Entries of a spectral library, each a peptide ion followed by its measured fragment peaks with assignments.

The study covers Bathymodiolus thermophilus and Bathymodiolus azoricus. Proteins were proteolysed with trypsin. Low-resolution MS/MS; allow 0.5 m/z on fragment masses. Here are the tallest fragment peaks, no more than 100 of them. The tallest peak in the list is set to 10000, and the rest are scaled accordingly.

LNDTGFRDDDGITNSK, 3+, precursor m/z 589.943
[211.1,130]
[228.2,787] [b2+]
[325.5,156]
[326.3,108]
[343.3,629] [b3+]
[381.2,190]
[382.2,111]
[399.3,327]
[409.5,126]
[426.3,138]
[427.3,317] [b4-NH3+]
[444.3,271] [b4+]
[449.4,913] [y4+]
[450.3,292] [y4+ isotope]
[460.6,137]
[484.5,102]
[501.4,110]
[508.9,133]
[518.0,325] [b9++]
[540.9,120]
[546.4,181]
[552.3,229]
[557.8,109]
[560.9,375] [y10++]
[561.8,198]
[562.4,178]
[563.3,109]
[566.6,475]
[569.7,271]
[571.2,191]
[572.5,616]
[575.4,379] [b10++]
[576.5,188]
[578.3,2959]
[579.0,791]
[581.0,511]
[604.1,112]
[609.3,168]
[619.4,750] [y6+]
[620.5,293] [y6+ isotope]
[629.2,139]
[634.4,648] [y11++]
[635.4,137]
[637.6,224]
[638.4,131]
[643.3,105]
[646.2,256]
[646.9,215]
[651.8,419]
[652.5,373]
[654.0,128]
[663.1,4624] [y12++]
[663.9,577]
[675.8,595]
[704.8,116]
[706.4,100]
[713.6,3457] [y13++]
[714.4,274]
[724.3,542]
[734.4,435] [y7+]
[735.5,140] [y7+ isotope]
[762.1,1122] [y14-H2O++]
[763.1,510]
[771.1,10000] [y14++]
[772.0,2098]
[799.5,170]
[802.0,170]
[807.5,104]
[810.6,149]
[819.2,857] [y15-H2O++]
[820.1,475]
[824.8,163]
[828.2,3337] [y15++]
[828.9,780]
[833.6,389]
[849.5,131] [y8+]
[1206.4,120]
Assignment confidence: 99%

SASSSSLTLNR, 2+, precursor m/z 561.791
[175.1,413] [y1+]
[204.1,248]
[208.2,289]
[246.2,372] [b3+]
[289.3,1859] [y2+]
[290.2,331]
[294.3,454]
[302.3,289]
[305.0,248]
[311.4,785]
[319.4,331]
[329.6,372]
[349.1,248]
[358.4,248]
[361.4,537]
[373.3,785]
[384.3,1033] [y3-H2O+]
[387.6,496]
[389.2,454]
[395.3,579]
[402.3,2935] [y3+ or b5-H2O+]
[403.3,289]
[406.2,289]
[411.1,248]
[419.4,289]
[420.1,248]
[423.3,620]
[427.1,289]
[428.2,289]
[430.5,703]
[431.5,868]
[442.3,289]
[444.4,289]
[446.4,248]
[447.7,1033]
[449.1,454]
[456.4,372]
[461.8,289]
[464.8,826]
[465.4,537]
[471.3,372]
[472.3,413]
[473.8,496]
[483.1,2686] [y9++]
[486.4,454]
[498.3,537]
[503.4,4587] [y4+]
[504.4,2396]
[506.3,289]
[507.2,413]
[525.5,744]
[533.3,620]
[534.4,1364]
[535.0,2396]
[540.2,413]
[543.6,7109]
[544.4,4792]
[545.3,579]
[548.2,454]
[550.4,331]
[552.7,10000] [precursor-H2O++]
[553.4,6860]
[570.3,331]
[572.4,331]
[584.2,868]
[593.4,289]
[603.5,1653]
[616.5,2356] [y5+]
[617.5,537] [y5+ isotope]
[620.3,1364] [b7+]
[667.3,454]
[676.5,785]
[701.7,372]
[703.6,1694] [y6+]
[704.6,454] [y6+ isotope]
[707.5,289]
[721.6,413]
[776.5,413]
[778.6,372]
[781.5,413]
[789.5,331]
[790.6,2727] [y7+]
[795.3,620]
[798.7,703]
[806.1,372]
[813.4,331]
[816.4,1116] [b9-H2O+]
[817.6,537] [b9-H2O+ isotope]
[834.7,289] [b9+]
[836.6,496]
[877.5,372] [y8+]
[878.6,331]
[897.4,413]
[907.5,331]
[913.4,289]
[927.6,413]
[928.8,372]
[949.5,661]
[964.8,331]
[965.6,909]
Assignment confidence: 99%

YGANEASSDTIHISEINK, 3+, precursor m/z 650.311
[288.3,725]
[359.4,1272]
[389.4,630]
[406.3,661] [b4+]
[421.0,1003]
[458.4,877]
[490.3,667]
[511.4,809]
[518.3,1334]
[519.4,671]
[525.6,673]
[527.7,1229] [y9++]
[534.7,1141]
[535.4,1429] [b5+]
[536.4,663] [b5+ isotope]
[540.6,1410]
[541.4,1761]
[543.5,671]
[545.4,1875]
[549.6,2394]
[550.4,1392]
[558.5,4133]
[571.5,1165]
[585.5,673] [y10++]
[587.7,1233]
[588.7,1002]
[589.4,679]
[590.5,1116] [y5+]
[591.6,859]
[592.4,1058]
[605.1,731]
[606.4,1019] [b6+]
[612.4,628]
[613.6,715]
[614.5,684]
[616.6,1030]
[617.6,667]
[620.4,708]
[621.2,640]
[623.6,1454] [b12++]
[627.4,912]
[628.7,2700] [y11++]
[629.6,1545]
[630.4,681]
[631.5,1670]
[632.6,3252]
[633.4,931]
[634.8,858]
[635.7,663]
[636.6,674]
[637.6,1886]
[639.0,2217]
[640.7,7749]
[641.6,8984]
[663.4,661]
[672.5,5801] [y12++]
[673.5,1140]
[676.3,1237] [b7-NH3+]
[699.2,1190]
[703.4,674] [y6+]
[708.1,10000] [y13++]
[709.1,1859]
[738.6,823]
[763.6,1392]
[772.7,3936] [y14++]
[779.1,805]
[781.1,897]
[788.2,614]
[795.6,624]
[813.0,746]
[816.6,1863]
[820.6,766]
[823.1,956]
[829.7,6436] [y15++]
[830.5,1416]
[836.6,648]
[840.7,795]
[856.5,679]
[860.6,656]
[865.2,3716] [y16++]
[866.0,1044]
[873.5,2710]
[874.5,1787]
[875.5,643]
[876.4,735]
[881.1,988]
[882.0,943]
[884.8,922]
[885.8,723]
[893.6,3845] [y17++]
[894.4,877]
[907.6,630]
[911.2,653]
[923.6,762]
[931.6,756]
[941.6,838]
[1001.6,710]
[1012.5,1364]
[1013.5,681]
[1115.7,665]
Assignment confidence: 99%